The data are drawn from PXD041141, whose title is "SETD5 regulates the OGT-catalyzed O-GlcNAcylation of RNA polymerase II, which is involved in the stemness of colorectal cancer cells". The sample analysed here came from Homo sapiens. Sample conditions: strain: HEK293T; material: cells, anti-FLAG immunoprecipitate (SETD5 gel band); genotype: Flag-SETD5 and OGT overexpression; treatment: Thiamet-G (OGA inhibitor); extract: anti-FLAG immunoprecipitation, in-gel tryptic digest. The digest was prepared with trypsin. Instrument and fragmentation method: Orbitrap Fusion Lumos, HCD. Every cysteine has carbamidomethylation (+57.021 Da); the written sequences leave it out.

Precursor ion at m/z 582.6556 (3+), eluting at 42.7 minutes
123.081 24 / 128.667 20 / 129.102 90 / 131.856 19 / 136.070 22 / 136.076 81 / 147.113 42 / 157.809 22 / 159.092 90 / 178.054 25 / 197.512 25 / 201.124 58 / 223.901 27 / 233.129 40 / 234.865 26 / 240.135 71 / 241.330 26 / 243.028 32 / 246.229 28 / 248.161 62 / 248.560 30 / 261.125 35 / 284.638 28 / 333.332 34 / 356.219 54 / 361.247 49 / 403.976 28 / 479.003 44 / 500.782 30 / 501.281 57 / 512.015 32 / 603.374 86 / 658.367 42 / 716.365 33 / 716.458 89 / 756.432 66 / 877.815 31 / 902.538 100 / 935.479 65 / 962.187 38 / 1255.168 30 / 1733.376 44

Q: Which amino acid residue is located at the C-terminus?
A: K (lysine).

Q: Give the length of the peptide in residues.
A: Length: 14 residues.

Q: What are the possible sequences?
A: EKPTM(+15.99)LQWIELLTK
Probability correct: 99%
Alternative assignments: none

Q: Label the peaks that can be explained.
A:
  129.102 y1-H2O
  147.113 y1
  159.092 imm. W
  240.135 b2-H2O
  248.161 y2
  356.219 int. IEL
  361.247 y3
  603.374 y5
  716.365 b6
  716.458 y6
  902.538 y7

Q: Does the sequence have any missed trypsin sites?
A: No site was missed.

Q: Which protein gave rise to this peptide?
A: Ubiquitin carboxyl-terminal hydrolase 34 (USP34, Q70CQ2), residues 2321 to 2334.